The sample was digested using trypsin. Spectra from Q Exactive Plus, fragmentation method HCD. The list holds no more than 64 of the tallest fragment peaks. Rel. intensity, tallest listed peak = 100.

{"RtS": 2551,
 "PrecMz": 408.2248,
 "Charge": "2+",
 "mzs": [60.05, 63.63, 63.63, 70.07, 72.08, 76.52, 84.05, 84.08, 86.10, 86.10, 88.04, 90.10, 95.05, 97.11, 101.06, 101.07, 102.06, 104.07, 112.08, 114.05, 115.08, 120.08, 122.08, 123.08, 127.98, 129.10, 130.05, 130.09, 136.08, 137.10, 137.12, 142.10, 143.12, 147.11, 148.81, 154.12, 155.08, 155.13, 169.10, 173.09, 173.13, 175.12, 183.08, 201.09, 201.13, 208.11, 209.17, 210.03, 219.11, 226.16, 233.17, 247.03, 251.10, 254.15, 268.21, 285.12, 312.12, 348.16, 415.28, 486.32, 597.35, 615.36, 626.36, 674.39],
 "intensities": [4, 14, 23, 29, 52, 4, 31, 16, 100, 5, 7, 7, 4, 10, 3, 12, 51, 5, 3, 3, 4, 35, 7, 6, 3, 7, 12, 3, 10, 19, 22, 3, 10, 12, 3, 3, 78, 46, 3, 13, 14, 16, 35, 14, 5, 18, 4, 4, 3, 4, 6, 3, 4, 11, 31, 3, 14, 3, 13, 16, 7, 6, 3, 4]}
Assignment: EAEAFLK(+8) 0.99
Chemical formula: C31[13C]6H58N6[15N]2O12 | Calculated monoisotopic mass: 814.4316 Da | Share of listed intensity explained: 48% | Source protein: MAP7 domain-containing protein 1 (MAP7D1, Q3KQU3) | Neutral mass: 814.435 Da | Order taken from the database: E1-A2
Annotated peaks: 155.13 [y1], 268.21 [y2], 415.28 [y3], 486.32 [y4], 615.36 [y5], 201.09 [b2], 137.12 [y1-H2O], 597.35 [y5-H2O], 183.08 [b2-H2O], 312.12 [b3-H2O], 102.06 [a1], 173.09 [a2], 219.11 [int AF], 348.16 [int EAF], 84.05 [imm E-H2O], 86.10 [imm L/I], 120.08 [imm F]